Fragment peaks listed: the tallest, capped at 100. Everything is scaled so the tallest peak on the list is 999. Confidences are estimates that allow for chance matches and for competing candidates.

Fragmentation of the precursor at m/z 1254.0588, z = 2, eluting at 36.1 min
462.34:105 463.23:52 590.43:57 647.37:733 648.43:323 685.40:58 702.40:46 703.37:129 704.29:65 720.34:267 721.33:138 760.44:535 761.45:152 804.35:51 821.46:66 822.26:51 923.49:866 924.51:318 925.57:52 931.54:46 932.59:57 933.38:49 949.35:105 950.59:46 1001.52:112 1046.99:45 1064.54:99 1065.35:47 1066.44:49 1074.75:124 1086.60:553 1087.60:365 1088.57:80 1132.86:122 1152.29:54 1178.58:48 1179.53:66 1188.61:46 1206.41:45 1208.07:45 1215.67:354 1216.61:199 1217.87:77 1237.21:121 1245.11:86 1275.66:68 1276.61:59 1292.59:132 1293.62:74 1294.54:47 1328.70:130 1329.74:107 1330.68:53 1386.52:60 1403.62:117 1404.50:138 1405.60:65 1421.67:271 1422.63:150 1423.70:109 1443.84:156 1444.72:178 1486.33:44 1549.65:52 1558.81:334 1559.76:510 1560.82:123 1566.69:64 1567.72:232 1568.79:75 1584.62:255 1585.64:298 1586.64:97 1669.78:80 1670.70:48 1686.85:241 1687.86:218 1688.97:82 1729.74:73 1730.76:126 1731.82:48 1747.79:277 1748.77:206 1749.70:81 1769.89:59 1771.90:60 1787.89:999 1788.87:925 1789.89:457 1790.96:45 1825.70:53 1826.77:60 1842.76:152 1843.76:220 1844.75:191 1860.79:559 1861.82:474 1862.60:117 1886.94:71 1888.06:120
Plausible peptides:
1. DEDFNVTQDDLEYYIGQSVEK [confident]
Mods: none; Mass error: +0.3 ppm; Share of listed intensity explained: 79%; Order not shown by the fragments: D1-D3, F4-N5, S18-K21
Peak identities:
1787.89 y15
1788.87 y15 M+1
923.49 y8
647.37 y6
1860.79 b15
1086.60 y9
760.44 y7
1861.82 b15 M+1
1087.60 y9 M+1
1215.67 y10
1558.81 y13
648.43 y6 M+1
924.51 y8 M+1
1585.64 b13 M+1
1747.79 b14
1421.67 b12
720.34 b6
1584.62 b13
1686.85 y14
1567.72 b13-NH3
1843.76 b15-NH3
1687.86 y14 M+1
1748.77 b14 M+1
1216.61 y10 M+1
1844.75 b15-NH3 M+1
1443.84 y12
761.45 y7 M+1
1842.76 b15-H2O
1422.63 b12 M+1
721.33 b6 M+1
1404.50 b12-NH3
1292.59 b11
1328.70 y11
703.37 b6-NH3
1730.76 b14-NH3
1074.75 y18 2+
1403.62 b12-H2O
1329.74 y11 M+1
462.34 y4
949.35 b8
1064.54 b9
1245.11 precursor-H2O 2+
1669.78 y14-NH3
1568.79 b13-NH3 M+1
1293.62 b11 M+1
1729.74 b14-H2O
1886.94 y16
1275.66 b11-NH3
821.46 b7
1179.53 b10
704.29 b6-NH3 M+1
1405.60 b12-NH3 M+1
1566.69 b13-H2O
1276.61 b11-NH3 M+1
1769.89 y15-H2O
590.43 y5
804.35 b7-NH3
1670.70 y14-NH3 M+1
1731.82 b14-NH3 M+1
1065.35 b9 M+1
931.54 b8-H2O
702.40 b6-H2O

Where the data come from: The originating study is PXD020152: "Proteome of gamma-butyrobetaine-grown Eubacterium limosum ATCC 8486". The sample is from Eubacterium limosum. Recorded for this sample: strain: ATCC 8486; genome: CP019962.1; material: cells; treatment: gamma-butyrobetaine as growth substrate; dose: 50 mM; medium: defined anaerobic low salt medium. enzyme=trypsin. Instrument: Orbitrap Fusion. Low-resolution MS/MS; allow 0.5 m/z on fragment masses.